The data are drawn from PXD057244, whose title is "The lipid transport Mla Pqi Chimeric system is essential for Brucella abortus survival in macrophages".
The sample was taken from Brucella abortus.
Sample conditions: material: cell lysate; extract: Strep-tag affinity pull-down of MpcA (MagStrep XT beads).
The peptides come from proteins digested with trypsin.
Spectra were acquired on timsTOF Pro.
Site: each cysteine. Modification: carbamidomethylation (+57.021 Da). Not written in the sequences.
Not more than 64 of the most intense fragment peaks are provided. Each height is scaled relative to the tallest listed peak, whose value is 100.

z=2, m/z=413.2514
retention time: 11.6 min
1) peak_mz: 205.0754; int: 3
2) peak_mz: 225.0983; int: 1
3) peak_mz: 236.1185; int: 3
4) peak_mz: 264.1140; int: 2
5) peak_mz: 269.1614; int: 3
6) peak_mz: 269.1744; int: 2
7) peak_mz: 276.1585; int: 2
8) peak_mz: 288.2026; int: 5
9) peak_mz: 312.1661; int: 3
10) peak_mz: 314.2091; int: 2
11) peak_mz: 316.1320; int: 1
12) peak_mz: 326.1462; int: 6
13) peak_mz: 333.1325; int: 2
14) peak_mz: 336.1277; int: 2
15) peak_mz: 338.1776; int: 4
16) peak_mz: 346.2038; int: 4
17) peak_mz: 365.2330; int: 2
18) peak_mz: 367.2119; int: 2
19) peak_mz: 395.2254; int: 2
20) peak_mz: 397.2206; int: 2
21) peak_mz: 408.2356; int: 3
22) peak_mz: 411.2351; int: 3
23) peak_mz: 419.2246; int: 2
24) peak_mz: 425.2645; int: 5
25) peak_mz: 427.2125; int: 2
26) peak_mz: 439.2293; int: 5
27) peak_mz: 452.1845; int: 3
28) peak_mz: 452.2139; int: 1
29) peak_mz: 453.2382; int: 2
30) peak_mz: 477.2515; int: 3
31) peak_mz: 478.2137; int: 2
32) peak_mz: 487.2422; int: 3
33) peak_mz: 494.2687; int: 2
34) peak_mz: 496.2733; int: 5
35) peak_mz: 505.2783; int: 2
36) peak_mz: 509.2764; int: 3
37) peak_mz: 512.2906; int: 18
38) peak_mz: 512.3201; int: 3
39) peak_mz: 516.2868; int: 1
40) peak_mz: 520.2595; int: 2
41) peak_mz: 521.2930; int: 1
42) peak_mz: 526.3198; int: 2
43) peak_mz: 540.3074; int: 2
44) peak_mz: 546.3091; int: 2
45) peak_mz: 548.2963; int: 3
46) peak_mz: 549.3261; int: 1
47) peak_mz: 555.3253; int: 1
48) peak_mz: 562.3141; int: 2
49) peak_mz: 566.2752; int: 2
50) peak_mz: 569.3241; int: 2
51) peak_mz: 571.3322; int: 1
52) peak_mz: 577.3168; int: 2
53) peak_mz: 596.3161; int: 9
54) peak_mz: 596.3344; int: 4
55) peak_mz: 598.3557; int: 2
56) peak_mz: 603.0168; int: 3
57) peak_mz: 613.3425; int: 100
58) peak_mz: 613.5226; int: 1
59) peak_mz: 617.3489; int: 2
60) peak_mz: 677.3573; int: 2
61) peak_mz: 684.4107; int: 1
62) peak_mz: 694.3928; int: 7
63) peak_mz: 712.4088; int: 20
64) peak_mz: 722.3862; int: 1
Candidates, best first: {"LVTSHLR": "confident"}
Calculated mass: 824.4868 Da
Precursor error: +1.7 ppm
Explained intensity: 61%
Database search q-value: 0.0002
Interpreted peaks:
| m/z | ion |
|---|---|
| 288.20 | y2 |
| 425.26 | y3 |
| 512.29 | y4 |
| 613.34 | y5 |
| 712.41 | y6 |
| 314.21 | b3 |
| 408.24 | y3-NH3 |
| 596.32 | y5-NH3 |
| 694.39 | y6-H2O |
| 225.10 | internal SH |
| 326.15 | internal TSH |
| 439.23 | internal TSHL |